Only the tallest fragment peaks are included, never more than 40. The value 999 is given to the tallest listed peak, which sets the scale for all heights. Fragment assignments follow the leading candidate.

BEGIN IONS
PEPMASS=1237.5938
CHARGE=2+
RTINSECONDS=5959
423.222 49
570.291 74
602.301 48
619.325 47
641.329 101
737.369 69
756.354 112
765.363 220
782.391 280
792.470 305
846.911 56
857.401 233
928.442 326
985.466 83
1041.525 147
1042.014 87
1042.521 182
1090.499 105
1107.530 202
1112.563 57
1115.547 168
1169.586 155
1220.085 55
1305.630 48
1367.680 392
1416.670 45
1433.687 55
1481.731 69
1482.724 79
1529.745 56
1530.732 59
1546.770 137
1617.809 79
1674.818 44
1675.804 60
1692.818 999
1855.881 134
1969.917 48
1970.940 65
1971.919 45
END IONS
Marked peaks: y3 +FEK at 423.222; y4 +F at 570.291; y5 +A at 641.329; y6 +D at 756.354; y7 +T at 857.401; y8 +A at 928.442; y9 +L at 1041.525; y10 +A at 1112.563; y11 +G at 1169.586; y13 +PT at 1367.680; y14 +N at 1481.731; y16 +PN at 1692.818; y16^2 at 846.911; y17 +Y at 1855.881; y18 +N at 1969.917; y18^2 at 985.466; y19^2 +L at 1042.014; y20^2 +F at 1115.547; b5 at 619.325; b6 +Y at 782.391; b9 +PNN at 1107.530; b11 +PT at 1305.630; b13 +GA at 1433.687; b14 +L at 1546.770; b15 +A at 1617.809; y16-H2O at 1674.818; y16-NH3 at 1675.804; b5-NH3 at 602.301; b6-NH3 at 765.363; b9-NH3 at 1090.499; b13-NH3 at 1416.670; b14-NH3 at 1529.745; y19^2+i at 1042.521; y14+i at 1482.724
Best candidate: IMFLNYPNNPTGALATDAFFEK
Match confidence: 0.90
Also possible: none
Modified residues: none
Calculated mass: 2473.1988 Da
Share of listed intensity explained: 89%
Bonds covered: 16 of 21

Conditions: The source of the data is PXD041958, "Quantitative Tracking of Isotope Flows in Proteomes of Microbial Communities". Sample details: organism: acid mine drainage microbial community; material: biofilm; time: time point 0; setting: laboratory bioreactor, 40 °C, aerobic. Enzyme used for proteolysis: trypsin. The fragmentation method was CID, and the measurements were made on LTQ Orbitrap Velos.